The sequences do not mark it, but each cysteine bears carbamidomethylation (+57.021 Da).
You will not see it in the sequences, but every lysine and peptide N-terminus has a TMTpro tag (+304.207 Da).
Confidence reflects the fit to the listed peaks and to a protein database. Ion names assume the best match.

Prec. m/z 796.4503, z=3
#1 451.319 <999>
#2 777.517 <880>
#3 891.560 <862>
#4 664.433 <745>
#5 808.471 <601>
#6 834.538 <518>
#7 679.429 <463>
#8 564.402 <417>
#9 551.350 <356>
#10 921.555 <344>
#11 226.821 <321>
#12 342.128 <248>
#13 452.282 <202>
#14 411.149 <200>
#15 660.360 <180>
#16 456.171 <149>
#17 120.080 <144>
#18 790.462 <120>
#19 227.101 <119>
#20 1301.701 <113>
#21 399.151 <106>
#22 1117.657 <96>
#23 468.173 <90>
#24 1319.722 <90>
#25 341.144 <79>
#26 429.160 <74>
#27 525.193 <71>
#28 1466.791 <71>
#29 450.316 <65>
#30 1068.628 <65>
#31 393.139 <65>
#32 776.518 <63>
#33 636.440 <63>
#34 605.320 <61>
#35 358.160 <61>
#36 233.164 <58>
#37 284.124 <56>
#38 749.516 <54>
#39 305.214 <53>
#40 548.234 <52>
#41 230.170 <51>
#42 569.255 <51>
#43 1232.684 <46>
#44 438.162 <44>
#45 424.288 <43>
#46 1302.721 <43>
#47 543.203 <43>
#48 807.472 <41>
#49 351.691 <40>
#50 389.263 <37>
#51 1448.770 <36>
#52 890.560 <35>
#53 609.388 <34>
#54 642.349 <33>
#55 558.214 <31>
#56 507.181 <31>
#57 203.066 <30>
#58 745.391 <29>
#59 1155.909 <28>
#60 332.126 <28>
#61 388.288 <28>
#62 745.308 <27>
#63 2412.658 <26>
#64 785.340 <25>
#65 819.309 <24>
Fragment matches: 451.319 = y1, 777.517 = b4, 891.560 = b6, 664.433 = b3, 808.471 = y4, 834.538 = b5, 679.429 = y3, 564.402 = y2, 551.350 = b2, 921.555 = y5, 342.128 = int. PED, 452.282 = b1, 120.080 = Imm-F, 790.462 = y4-H2O, 227.101 = int. PE, 1301.701 = b10-H2O, 399.151 = int. GPED, 1117.657 = b8, 1319.722 = b10, 341.144 = int. GGPE, 429.160 = int. PEDS, 1466.791 = b11, 1068.628 = y6, 636.440 = a3, 358.160 = int. IED, 284.124 = int. GPE, 305.214 = intact tag, 1232.684 = b9, 424.288 = a1, 1448.770 = b11-H2O, 203.066 = int. DS
What it could be:
- FVLLGGPEDSFIEDIK	99%
PTMs: only the fixed ones | Elemental formula: C99[13C]14H177N19[15N]4O32 | Theoretical neutral mass: 2386.3281 Da | Cleavages seen: 14 of 15 | Source protein: Heptosyltransferase (Bd2366, Q6MKM2) | Location: 218-233 | Protein's organism: Bdellovibrio bacteriovorus

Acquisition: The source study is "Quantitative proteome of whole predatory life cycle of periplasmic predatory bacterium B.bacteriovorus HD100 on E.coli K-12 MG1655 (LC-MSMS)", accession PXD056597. Species of origin: Bdellovibrio bacteriovorus HD100. The sample: strain: HD100 and K-12 MG1655; material: cell pellet; genotype: wild type; medium: Ca/HEPES buffer. The proteins were cleaved with trypsin. The data come from Orbitrap Fusion Lumos.